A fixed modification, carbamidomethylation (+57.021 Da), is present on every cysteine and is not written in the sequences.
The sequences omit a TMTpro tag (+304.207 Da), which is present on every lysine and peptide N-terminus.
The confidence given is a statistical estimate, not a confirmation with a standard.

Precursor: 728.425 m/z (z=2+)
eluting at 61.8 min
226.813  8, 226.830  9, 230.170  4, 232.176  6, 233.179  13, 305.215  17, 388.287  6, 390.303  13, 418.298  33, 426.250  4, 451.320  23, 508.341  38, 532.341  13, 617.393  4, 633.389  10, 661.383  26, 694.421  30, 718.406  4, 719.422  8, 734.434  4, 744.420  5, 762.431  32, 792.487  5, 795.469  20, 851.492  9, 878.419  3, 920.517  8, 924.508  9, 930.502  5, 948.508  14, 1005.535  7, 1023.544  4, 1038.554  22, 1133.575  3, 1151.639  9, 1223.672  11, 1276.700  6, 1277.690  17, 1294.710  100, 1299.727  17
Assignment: LNETWGK (confidence 99%)
Formula: C54[13C]14H108N12[15N]4O18
Calculated monoisotopic mass: 1454.8379 Da
Matched intensity: 58%
Bonds covered: 6 of 6
Observed mass: 1454.835 Da
Order not shown by the fragments: none
Matched peaks: 451.320 [y1], 508.341 [y2], 694.421 [y3], 795.469 [y4], 924.508 [y5], 1038.554 [y6], 418.298 [b1], 532.341 [b2], 661.383 [b3], 762.431 [b4], 948.508 [b5], 1005.535 [b6], 744.420 [b4-H2O], 930.502 [b5-H2O], 390.303 [a1], 633.389 [a3], 734.434 [a4], 920.517 [a5], 719.422 [precursor-H2O++], 305.215 [cleaved tag]

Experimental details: Proteolytic enzyme: trypsin. Acquired on Orbitrap Fusion Lumos.